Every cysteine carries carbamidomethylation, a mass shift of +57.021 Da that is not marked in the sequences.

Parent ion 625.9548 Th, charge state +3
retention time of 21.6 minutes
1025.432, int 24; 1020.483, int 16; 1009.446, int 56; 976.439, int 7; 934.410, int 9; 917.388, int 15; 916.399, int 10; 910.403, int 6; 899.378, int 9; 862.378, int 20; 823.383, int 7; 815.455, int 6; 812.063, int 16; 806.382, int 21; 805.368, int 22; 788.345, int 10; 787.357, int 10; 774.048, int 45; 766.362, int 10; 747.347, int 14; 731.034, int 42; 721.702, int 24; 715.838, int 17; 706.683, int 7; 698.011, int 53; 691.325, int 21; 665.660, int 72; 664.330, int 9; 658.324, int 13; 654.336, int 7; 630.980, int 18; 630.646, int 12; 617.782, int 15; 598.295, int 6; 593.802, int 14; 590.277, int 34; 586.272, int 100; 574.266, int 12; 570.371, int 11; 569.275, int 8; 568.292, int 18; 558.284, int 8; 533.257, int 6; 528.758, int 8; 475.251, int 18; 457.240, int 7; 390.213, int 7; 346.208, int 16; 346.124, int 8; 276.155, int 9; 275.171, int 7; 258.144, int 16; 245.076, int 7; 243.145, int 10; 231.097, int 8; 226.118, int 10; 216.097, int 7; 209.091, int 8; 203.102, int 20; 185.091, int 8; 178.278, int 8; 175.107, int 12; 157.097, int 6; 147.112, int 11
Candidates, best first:
1. ETNTDEAANDNMAVRPK, highly likely
Mods: none | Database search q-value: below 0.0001 | Protein: Protein WWC2 (WWC2, Q6AWC2) | Protein positions: 965-981 | Species: Homo sapiens
Explained peaks: 147.112 [y1], 203.102 [a2], 231.097 [b2], 558.284 [y10^2], 570.371 [y5], 593.802 [y11^2], 658.324 [y12^2], 715.838 [y13^2], 766.362 [y14^2], 815.455 [y7], 823.383 [y15^2]

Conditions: Species listed for the study: Homo sapiens and Mus musculus. Recorded for this sample: genotype: JMJD5 catalytically dead mutant. Enzyme used for proteolysis: trypsin. The spectra come from Orbitrap Fusion Lumos, and fragmentation was by HCD.